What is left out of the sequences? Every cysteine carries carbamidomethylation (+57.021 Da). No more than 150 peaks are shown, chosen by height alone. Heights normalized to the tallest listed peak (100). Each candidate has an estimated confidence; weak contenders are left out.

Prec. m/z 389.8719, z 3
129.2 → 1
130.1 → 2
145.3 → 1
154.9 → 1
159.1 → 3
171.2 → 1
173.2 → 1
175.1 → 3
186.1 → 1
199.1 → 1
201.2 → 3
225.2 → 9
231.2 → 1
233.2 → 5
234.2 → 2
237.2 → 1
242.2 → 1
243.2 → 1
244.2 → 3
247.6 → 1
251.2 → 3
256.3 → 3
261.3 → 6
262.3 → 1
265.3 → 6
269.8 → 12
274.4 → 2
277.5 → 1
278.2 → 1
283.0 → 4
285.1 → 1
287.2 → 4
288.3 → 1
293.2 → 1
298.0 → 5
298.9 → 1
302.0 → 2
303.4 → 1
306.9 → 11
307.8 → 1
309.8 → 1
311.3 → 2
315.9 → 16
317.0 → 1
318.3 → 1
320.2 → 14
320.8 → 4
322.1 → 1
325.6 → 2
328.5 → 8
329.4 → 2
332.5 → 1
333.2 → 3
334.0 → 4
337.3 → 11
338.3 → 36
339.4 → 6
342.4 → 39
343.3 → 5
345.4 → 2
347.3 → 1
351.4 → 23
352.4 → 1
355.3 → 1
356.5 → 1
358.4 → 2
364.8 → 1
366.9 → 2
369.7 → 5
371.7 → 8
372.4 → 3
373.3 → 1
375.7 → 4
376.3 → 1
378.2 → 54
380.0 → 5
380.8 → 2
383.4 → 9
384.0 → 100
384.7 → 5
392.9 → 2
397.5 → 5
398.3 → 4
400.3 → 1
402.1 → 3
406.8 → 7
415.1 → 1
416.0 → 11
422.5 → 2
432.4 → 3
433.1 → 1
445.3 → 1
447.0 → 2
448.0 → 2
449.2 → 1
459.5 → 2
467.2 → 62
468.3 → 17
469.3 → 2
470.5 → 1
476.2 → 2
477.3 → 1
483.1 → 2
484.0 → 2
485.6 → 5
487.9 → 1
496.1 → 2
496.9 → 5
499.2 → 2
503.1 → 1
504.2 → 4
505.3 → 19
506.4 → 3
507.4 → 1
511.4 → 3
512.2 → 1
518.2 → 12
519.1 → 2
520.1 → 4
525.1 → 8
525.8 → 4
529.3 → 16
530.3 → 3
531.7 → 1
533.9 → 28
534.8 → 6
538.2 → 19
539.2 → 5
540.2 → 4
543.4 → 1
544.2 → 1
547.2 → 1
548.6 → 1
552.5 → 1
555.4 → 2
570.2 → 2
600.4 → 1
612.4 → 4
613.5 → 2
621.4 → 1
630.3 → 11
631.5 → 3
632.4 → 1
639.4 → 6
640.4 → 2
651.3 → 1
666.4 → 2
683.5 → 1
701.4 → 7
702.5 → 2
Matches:
1. TGKLETAEYR	confident
PTMs: none
Theoretical neutral mass: 1166.5932 Da
Mass error: +0.6 ppm
Share of listed intensity explained: 56%
Residues whose order the peaks leave open: L4-E5
Peaks accounted for: 159.1 b2, 175.1 y1, 269.8 y4^2, 287.2 b3, 306.9 b6-H2O^2, 315.9 b6^2, 320.2 y5^2 or y2-H2O, 337.3 y8^3, 338.3 y2, 342.4 b7-H2O^2, 351.4 b7^2, 384.0 p-H2O^3, 416.0 b8^2, 467.2 y3, 468.3 y3 iso1, 505.3 y8^2, 529.3 b5, 530.3 b5 iso1, 533.9 y9^2, 538.2 y4, 539.2 y4 iso1, 630.3 b6, 631.5 b6 iso1, 701.4 b7, 702.5 b7 iso1

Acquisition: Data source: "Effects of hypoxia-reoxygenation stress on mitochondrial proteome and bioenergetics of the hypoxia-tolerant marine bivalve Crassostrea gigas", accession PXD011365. The sample was prepared from Magallana gigas. Experimental condition: material: gill mitochondria; extract: phosphoprotein-enriched mitochondrial proteins. enzyme=trypsin. Low-resolution MS/MS; allow 0.5 m/z on fragment masses.